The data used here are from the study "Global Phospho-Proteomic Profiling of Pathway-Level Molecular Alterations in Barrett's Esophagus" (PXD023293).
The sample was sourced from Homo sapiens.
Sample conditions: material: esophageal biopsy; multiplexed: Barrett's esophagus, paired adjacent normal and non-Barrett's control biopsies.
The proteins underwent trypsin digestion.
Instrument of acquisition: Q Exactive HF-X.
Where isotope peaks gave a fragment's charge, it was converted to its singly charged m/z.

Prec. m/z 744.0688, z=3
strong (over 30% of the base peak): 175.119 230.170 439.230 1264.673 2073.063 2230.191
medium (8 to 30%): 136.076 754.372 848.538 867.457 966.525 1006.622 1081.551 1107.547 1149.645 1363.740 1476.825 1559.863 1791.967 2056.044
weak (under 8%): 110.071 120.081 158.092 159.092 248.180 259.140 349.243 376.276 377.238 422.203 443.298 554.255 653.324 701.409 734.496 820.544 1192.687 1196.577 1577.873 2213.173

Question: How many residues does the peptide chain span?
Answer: Its length is 14 residues.

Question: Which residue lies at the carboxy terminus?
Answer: R, arginine.

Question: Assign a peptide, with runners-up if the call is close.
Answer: (+229.16)-FK(+229.16)NWDDVLTVDYTR - confident

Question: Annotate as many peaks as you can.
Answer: 175.119 (y1) | 439.230 (y3) | 554.255 (y4) | 653.324 (y5) | 754.372 (y6) | 867.457 (y7) | 966.525 (y8) | 1081.551 (y9) | 1196.577 (y10) | 377.238 (b1) | 734.496 (b2) | 848.538 (b3) | 1149.645 (b5) | 1264.673 (b6) | 1363.740 (b7) | 1476.825 (b8) | 1577.873 (b9) | 1791.967 (b11) | 158.092 (y1-NH3) | 259.140 (y2-NH3) | 422.203 (y3-NH3) | 1559.863 (b9-H2O) | 349.243 (a1) | 820.544 (a3) | 2230.191 (parent) | 120.081 (F immonium) | 136.076 (Y immonium) | 159.092 (W immonium) | 230.170 (cleaved tag)

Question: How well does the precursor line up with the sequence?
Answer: m/z (calc) = 744.0685; error = +0.5 ppm.

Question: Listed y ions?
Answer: y1, y3, y4, y5, y6, y7, y8, y9 and y10.

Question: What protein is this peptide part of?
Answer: Protein flightless-1 homolog (FLII, Q13045), residues 835 to 848.

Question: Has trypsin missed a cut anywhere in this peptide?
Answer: The count is 1, after K2.